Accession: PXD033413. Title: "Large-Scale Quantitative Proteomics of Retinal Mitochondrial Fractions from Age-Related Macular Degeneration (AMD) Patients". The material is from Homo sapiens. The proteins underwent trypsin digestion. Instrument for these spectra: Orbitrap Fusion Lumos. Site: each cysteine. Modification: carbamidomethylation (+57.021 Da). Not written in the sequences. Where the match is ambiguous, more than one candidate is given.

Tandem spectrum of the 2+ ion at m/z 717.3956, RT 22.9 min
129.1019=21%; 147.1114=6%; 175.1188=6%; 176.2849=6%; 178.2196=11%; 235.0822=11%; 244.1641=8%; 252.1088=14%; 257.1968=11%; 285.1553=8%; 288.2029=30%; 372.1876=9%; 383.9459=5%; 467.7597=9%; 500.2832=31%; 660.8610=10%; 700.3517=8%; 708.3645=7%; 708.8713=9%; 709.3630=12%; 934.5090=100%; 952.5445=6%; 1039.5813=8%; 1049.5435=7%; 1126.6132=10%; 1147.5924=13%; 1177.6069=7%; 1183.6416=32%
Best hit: KKQDPPVTHDLR, probability 90%
Chemical formula: C62H104N20O19
Theoretical neutral mass: 1432.7787 Da
Share of listed intensity explained: 51%
Cleavages seen: 5 of 11
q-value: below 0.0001
Measured neutral mass: 1432.777 Da
Interpreted peaks: {"175.12": "y1", "288.20": "y2", "934.51": "y8", "467.76": "y8^2", "1049.54": "y9", "1177.61": "y10", "257.20": "b2", "500.28": "b4", "372.19": "int KQD"}